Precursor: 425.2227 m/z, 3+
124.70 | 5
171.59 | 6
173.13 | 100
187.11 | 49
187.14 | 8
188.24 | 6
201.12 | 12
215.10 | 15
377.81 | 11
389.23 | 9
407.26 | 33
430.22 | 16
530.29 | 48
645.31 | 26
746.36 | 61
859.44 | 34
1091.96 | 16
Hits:
1. SIDVLTDHFAR: 99%
Mods: none; Formula: C56H88N16O18; Precursor error: +0.0 ppm; Share of listed intensity explained: 80%; Bond coverage: 5 of 10; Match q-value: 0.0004; Protein: LD29542p (Rbsn-5, Q9VLS5); Protein positions: 34-44; Species: Drosophila melanogaster; Order not fixed by the main ion series: S1-I2, D3-V4, H8-R11
Peak annotations: y_4 (530.29); y_5 (645.31); y_6 (746.36); y_7 (859.44); y_7++ (430.22); b_2 (201.12); a_2 (173.13); int. DV-CO (187.11); int. DV (215.10)

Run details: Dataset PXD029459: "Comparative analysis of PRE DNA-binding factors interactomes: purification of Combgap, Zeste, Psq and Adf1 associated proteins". The sample under study is from Drosophila melanogaster. Experimental condition: strain: S2 cells; material: nuclear extract; extract: immunoprecipitation eluate. Enzyme: trypsin. Note that the instrument was Orbitrap Fusion Lumos.